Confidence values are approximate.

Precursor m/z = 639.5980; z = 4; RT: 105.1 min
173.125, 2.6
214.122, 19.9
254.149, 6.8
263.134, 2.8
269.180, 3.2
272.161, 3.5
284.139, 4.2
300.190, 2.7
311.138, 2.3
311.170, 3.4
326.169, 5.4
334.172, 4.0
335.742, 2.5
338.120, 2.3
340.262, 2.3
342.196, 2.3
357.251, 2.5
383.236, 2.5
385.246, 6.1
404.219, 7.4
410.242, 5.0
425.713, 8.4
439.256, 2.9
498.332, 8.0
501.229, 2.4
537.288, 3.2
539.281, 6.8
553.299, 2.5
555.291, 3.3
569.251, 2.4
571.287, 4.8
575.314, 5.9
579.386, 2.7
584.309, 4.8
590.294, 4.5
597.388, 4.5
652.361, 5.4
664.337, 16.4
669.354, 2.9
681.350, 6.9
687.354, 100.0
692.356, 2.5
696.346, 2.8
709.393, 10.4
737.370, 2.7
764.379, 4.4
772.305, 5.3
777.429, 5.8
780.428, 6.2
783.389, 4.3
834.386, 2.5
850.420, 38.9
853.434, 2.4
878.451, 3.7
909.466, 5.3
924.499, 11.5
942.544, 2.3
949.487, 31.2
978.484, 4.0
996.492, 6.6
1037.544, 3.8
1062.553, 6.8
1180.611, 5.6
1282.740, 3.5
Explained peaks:
ion	m/z
y3	404.219
y4	590.294
y5	687.354
y6	850.420
y6++	425.713
y7	949.487
y8	1062.553
b2	214.122
b3	311.170
b4	410.242
b5	539.281
b6	652.361
b7	709.393
b8	780.428
b9	909.466
b10	996.492
b12	1180.611
y5-H2O	669.354
b7-NH3	692.356
b10-H2O	978.484
SLA-H2O internal	254.149
SLA internal	272.161
PW internal	284.139
PVE internal	326.169
LASL internal	385.246
PVEI internal	439.256
Ranked matches: {"VNPVEIGAESLASLLIVYPWTQR": "99%"}
Mods: none | Molecular formula: C118H187N29O34 | Calculated monoisotopic mass: 2554.3795 Da | Intensity explained: 67% | Cleavages seen: 16 of 22 | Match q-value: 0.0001 | Precursor neutral mass: 2554.363 Da

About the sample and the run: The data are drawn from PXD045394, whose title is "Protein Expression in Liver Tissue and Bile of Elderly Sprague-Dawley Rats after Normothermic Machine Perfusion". Sample organism: Rattus norvegicus. Proteolysis was carried out with trypsin. The instrument used was impact II.